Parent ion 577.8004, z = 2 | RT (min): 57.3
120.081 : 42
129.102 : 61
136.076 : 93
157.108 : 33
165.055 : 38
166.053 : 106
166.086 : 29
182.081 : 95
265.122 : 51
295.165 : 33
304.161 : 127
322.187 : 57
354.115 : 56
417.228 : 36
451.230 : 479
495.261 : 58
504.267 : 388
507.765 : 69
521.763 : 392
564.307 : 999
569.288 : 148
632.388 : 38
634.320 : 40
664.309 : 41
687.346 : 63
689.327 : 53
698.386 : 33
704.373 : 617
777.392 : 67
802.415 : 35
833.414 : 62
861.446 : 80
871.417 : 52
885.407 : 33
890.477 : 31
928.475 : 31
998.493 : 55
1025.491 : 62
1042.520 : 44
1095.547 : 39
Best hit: RLFATDERF
Match probability: 99%
Mods: none
Formula: C52H79N15O15
Monoisotopic mass: 1153.5880 Da
Matched intensity: 34%
Bond coverage: 5 of 8
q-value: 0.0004
Measured neutral mass: 1153.586 Da
Annotation:
166.086: y1
322.187: y2
451.230: y3
885.407: y7
998.493: y8
704.373: b6
833.414: b7
495.261: b8^2
687.346: b6-NH3
569.288: precursor-NH3^2
120.081: imm(F)

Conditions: In terms of species, the sample is from Homo sapiens. Sample conditions: extract: HLA-I bound peptides (immunoprecipitation). Digestion enzyme: none used. Acquisition details: instrument Orbitrap Fusion Lumos, fragmentation HCD.